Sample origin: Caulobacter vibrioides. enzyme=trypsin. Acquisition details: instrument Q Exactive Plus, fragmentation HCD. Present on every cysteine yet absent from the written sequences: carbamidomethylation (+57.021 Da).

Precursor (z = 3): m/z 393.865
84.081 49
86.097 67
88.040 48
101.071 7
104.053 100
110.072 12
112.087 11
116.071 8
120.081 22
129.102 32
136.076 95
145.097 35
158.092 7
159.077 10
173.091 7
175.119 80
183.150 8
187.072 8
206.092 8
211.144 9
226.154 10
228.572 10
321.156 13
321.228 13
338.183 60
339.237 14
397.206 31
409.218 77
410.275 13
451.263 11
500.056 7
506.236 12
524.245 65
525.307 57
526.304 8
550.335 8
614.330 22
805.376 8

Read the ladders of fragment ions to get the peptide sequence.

Precursor record: m/z 393.865 | charge 3+ | neutral mass 1178.573 Da.

Reading from the C-terminal end, the y series starts at water plus a proton (19.018):
y1 175.119: +156.101 = R
y2 338.183: +163.064 = Y
y3 409.218: +71.035 = A
y4 524.245: +115.027 = D
From the last y ion to the intact peptide (MH+): 655.34 = a stretch that the mass alone does not identify

b ladder, read from the N-terminal end, beginning with a proton (1.007):
b2 226.154: +225.147 = a gap, perhaps K + P
b3 339.237: +113.083 = L/I
b4 410.275: +71.038 = A
b5 525.307: +115.032 = D

Between the cleavages of b 525.307 and y 524.245, by the precursor mass: 131.04 = M

So far the sequence reads <225.147>LADMDAYR, with masses in place of the unread parts. Any L could be I.

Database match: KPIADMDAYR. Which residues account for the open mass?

225.147: KP, 225.148 by calculation
Whole peptide: calculated 1178.575 Da, measured 1178.573.

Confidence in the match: 99%
Marked peaks:
| m/z | ion |
|---|---|
| 104.053 | imm(M) |
| 136.076 | imm(Y) |
| 175.119 | y(1)+ |
| 409.218 | y(3)+ |
| 86.097 | imm(L/I) |
| 524.245 | y(4)+ |
| 338.183 | y(2)+ |
| 525.307 | b(5)+ |
| 84.081 | imm(K-NH3) |
| 88.040 | imm(D) |
| 397.206 | int PIAD |
| 339.237 | b(3)+ |
| 321.156 | y(2)-NH3+ |
| 410.275 | b(4)+ |
| 321.228 | b(3)-H2O+ |
| 506.236 | y(4)-H2O+ |
| 112.087 | imm(R-NH3) |
| 159.077 | int AD-CO |
| 226.154 | b(2)+ |
| 211.144 | int PI |
| 187.072 | int AD |
| 183.150 | int PI-CO |
| 158.092 | y(1)-NH3+ |